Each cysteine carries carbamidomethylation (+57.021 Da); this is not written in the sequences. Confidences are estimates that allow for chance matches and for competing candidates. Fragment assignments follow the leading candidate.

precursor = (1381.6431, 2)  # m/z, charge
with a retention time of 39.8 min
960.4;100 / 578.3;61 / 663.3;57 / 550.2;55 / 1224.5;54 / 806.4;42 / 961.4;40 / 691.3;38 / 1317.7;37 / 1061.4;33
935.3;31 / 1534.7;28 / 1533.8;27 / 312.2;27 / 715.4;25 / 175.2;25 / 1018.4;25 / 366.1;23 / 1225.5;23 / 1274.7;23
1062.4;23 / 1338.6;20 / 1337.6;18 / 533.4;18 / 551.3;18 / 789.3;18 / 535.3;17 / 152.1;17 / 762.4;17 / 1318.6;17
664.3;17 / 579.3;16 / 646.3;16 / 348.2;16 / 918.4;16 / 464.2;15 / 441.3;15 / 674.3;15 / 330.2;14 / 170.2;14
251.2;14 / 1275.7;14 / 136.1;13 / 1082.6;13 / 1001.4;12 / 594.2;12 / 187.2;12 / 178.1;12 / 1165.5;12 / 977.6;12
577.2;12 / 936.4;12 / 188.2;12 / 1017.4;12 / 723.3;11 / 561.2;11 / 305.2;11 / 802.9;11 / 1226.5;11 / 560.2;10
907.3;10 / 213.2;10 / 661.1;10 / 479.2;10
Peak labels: y1 175.2, y3 464.2, y4 535.3, y6 663.3, y7 762.4, y9 960.4, y10 1061.4, y11 1224.5, y12 1337.6, y14 1533.8, b2 213.2, b4 441.3, b5 578.3, b6 691.3, b7 806.4, b8 935.3, b9 1082.6, y6-NH3 646.3, b5-H2O 560.2, b5-NH3 561.2, b6-NH3 674.3, b7-NH3 789.3, b8-NH3 918.4, a5 550.2, a8 907.3, Y immonium 136.1, b5 isotope 579.3, y6 isotope 664.3, b8 isotope 936.4, y9 isotope 961.4, y10 isotope 1062.4, y11 isotope 1225.5, y14 isotope 1534.7
Matches:
- LVNNHLDEM(ox)M(ox)PVIYTPTVGAACER - 90%
Mods: oxidation on M9 and oxidation on M10; Molecular formula: C117H188N32O39S3; Monoisotopic mass: 2761.2874 Da; Precursor error: -5.7 ppm; Cleavages seen: 17 of 23; Protein match: NAD-dependent malic enzyme (maeA, Q8XAS9); Location: 91-114; Taxon: Escherichia coli; Precursor neutral mass: 2761.272 Da; Order not fixed by the main ion series: L1-V2, P11-V12, P16-T17, G19-A20, C22-E23

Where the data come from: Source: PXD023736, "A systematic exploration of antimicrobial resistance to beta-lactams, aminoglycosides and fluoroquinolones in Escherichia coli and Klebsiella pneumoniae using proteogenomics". The sample comes from Escherichia coli. Overnight Mueller-Hinton II broth cultures pelleted; lysis in deoxycholate buffer with heat and sonication, reduction, alkylation, acetone precipitation, trypsin digestion; nano-LC C18 90-min gradient, Orbitrap Fusion Lumos DDA, HCD with ion trap MS/MS. Conditions of this sample: material: cell pellet; medium: Mueller-Hinton II broth; time: overnight culture. Digestion protease: trypsin. These are HCD spectra acquired on Orbitrap Fusion Lumos. Low-resolution MS/MS; allow 0.5 m/z on fragment masses.